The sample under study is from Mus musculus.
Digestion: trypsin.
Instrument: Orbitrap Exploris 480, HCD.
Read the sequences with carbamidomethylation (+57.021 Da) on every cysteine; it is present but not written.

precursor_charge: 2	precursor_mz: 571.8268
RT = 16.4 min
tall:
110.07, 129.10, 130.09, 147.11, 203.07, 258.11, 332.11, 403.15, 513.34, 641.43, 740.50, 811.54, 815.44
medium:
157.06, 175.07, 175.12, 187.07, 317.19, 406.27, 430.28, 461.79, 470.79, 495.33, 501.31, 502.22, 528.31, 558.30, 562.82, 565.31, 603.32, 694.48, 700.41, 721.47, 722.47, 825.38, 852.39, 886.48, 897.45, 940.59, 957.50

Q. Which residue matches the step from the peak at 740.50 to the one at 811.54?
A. The observed gap, 71.04, agrees with the residue mass of alanine (A), 71.04.

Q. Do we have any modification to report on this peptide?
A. No modifications to list.

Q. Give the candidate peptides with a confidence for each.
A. SDEAVKPLGVK - firm, 99%

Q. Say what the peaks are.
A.
| m/z | ion |
|---|---|
| 147.11 | y1 |
| 513.34 | y5 |
| 641.43 | y6 |
| 740.50 | y7 |
| 811.54 | y8 |
| 406.27 | y8++ |
| 940.59 | y9 |
| 470.79 | y9++ |
| 528.31 | y10++ |
| 203.07 | b2 |
| 332.11 | b3 |
| 403.15 | b4 |
| 502.22 | b5 |
| 129.10 | y1-H2O |
| 130.09 | y1-NH3 |
| 461.79 | y9-H2O++ |
| 175.07 | a2 |
| 562.82 | prec-H2O++ |
Probable co-eluting peptide: ADAADQAALAAR [z=2] - y1 175.12, b2 187.07, b3 258.11, y3 317.19, y4 430.28, y5 501.31, y7 700.41, y8 815.44, y9 886.48